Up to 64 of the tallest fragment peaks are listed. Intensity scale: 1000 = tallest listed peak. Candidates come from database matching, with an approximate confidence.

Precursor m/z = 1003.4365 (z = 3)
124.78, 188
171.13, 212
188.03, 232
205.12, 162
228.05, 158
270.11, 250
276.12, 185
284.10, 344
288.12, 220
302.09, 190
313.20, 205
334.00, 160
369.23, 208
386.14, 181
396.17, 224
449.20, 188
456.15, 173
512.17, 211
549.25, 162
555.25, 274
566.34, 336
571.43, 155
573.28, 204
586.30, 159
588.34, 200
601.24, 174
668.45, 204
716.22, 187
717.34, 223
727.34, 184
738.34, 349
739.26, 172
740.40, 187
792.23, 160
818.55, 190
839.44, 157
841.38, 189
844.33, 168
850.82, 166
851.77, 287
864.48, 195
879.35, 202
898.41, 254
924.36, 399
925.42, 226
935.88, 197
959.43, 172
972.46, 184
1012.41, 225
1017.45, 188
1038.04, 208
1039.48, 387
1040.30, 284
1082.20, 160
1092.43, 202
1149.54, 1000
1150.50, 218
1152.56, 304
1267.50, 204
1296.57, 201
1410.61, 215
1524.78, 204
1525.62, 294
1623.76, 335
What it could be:
1. GM[Oxidation]EDGIDEGMSAVTGQFDIDWGDYQKK - 0.90
Calculated mass: 3007.2852 Da
Error: +0.8 ppm
Bond coverage: 11 of 26
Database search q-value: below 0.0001
Protein's organism: Trichodesmium erythraeum
What each peak is: 566.34 [y4], 284.10 [y4++], 738.34 [y6 +GD], 924.36 [y7 +W], 1039.48 [y8 +D], 1152.56 [y9 +I], 1267.50 [y10 +D], 850.82 [y14++], 935.88 [y16++ +AV], 205.12 [b2 +GM[Oxidation]], 334.00 [b3 +E], 449.20 [b4 +D], 549.25 [y4-NH3], 1524.78 [y12-H2O], 601.24 [b6-H2O], 716.22 [b7-H2O or y19+++], 739.26 [y6 iso1], 925.42 [y7 iso1], 1040.30 [y8 iso1]

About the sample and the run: Species: Trichodesmium erythraeum IMS101. Recorded for this sample: strain: IMS101. The protease used was trypsin. Data were collected on Orbitrap Fusion. Fragment m/z values are accurate only to about 0.5.